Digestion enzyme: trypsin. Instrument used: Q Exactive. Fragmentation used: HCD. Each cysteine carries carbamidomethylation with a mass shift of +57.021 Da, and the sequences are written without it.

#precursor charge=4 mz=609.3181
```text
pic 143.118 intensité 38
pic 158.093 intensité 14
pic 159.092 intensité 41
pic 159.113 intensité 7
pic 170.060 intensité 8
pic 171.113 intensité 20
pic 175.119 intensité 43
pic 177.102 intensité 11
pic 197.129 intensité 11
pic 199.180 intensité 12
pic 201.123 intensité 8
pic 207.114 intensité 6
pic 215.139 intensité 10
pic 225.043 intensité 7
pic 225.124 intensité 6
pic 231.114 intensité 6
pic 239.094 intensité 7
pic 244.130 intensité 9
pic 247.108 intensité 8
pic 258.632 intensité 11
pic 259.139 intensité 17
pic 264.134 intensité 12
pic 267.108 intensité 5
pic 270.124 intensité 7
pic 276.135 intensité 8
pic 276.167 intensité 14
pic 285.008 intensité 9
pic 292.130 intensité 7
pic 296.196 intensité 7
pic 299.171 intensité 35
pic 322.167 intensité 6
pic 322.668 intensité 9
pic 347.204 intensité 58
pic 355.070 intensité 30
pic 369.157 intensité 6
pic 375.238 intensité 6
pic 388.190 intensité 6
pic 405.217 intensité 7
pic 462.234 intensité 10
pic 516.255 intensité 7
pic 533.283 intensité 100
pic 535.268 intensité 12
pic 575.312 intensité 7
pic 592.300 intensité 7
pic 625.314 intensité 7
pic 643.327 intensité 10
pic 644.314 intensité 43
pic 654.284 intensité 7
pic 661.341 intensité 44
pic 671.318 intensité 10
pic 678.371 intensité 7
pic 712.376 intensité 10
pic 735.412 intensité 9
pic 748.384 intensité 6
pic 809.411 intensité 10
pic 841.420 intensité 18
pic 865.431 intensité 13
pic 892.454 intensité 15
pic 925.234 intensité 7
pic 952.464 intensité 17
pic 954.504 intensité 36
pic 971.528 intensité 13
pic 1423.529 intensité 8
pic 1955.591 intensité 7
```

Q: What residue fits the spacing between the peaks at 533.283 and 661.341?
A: The gap comes to 128.058. The residue that fits is glutamine (Q), residue mass 128.059.

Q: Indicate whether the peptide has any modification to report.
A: No reportable modification.

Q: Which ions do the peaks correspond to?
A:
175.119 → y1 +R
276.167 → y2 +T
347.204 → y3 +A
533.283 → y4 +W
661.341 → y5 +Q
865.431 → y7 +GF
952.464 → y8 +S
171.113 → b2 +AV
299.171 → b3 +Q
462.234 → b4 +Y
712.376 → b6 +LH
841.420 → b7 +E
954.504 → b8 +I
158.093 → y1-NH3
259.139 → y2-NH3
516.255 → y4-NH3
258.632 → y4-NH3²⁺
643.327 → y5-H2O
644.314 → y5-NH3
322.167 → y5-H2O²⁺
143.118 → a2
244.130 → internal-KD
264.134 → internal-QY-CO
267.108 → internal-HE
276.135 → internal-FQ
292.130 → internal-QY
159.092 → imm(W)

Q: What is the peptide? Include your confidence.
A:
1. AVQYLHEIKDSVVSGFQWATR [secure]

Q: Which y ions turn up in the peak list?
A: y1, y2, y3, y4, y5, y7 and y8.

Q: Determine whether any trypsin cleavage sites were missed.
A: Missed cleavage count: 1; located after K9.